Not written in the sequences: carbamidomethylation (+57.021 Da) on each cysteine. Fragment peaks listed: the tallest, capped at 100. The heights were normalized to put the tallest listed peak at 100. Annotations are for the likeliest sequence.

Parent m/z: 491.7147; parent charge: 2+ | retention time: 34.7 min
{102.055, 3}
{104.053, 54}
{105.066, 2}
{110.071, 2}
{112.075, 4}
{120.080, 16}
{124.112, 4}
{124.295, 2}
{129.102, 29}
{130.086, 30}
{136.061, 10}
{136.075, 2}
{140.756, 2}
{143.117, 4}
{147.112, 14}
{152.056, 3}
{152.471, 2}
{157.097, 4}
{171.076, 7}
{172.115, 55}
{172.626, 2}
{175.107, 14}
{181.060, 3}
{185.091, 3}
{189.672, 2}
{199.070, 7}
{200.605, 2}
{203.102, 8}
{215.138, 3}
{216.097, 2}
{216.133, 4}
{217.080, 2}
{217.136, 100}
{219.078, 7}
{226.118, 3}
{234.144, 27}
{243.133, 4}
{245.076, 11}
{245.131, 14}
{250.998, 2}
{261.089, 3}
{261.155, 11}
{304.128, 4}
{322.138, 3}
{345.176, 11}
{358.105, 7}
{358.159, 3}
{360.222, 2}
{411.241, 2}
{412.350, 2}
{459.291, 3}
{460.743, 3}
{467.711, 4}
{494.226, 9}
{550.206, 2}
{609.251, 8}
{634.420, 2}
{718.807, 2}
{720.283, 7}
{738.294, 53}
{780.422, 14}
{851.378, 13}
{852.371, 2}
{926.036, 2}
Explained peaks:
147.112  y1
234.144  y2
494.226  y4
609.251  y5
738.294  y6
851.378  y7
245.131  b2
129.102  y1-H2O
130.086  y1-NH3
216.133  y2-H2O
345.176  y3-H2O
720.283  y6-H2O
217.136  a2
199.070  internal ES-H2O
215.138  internal IE-CO
217.080  internal ES
243.133  internal IE
245.076  internal ED
261.089  internal ME
358.159  internal IED
102.055  imm(E)
104.053  imm(M)
Suggested sequence: MIEDMESK
How sure: very strong, 99%
Modifications: none; Mass error: +0.1 ppm; Share of listed intensity explained: 64%; Backbone bonds with an ion: 6 of 7; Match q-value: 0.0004; Source protein: F-actin-capping protein subunit beta (bma-cap-2, A0A0H5S6L4); Organism: Brugia malayi; Observed mass: 981.415 Da; Stretches of unproven order: M5-E6

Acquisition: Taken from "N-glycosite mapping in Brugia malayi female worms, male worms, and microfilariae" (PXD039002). Sample source (organism): Brugia malayi. Sample details: material: whole worms; time: adult female; treatment: PNGase F deglycosylation in 18O water; extract: total tryptic peptides (no enrichment). Digest: trypsin. Precursors were fragmented using HCD; instrument: Q Exactive.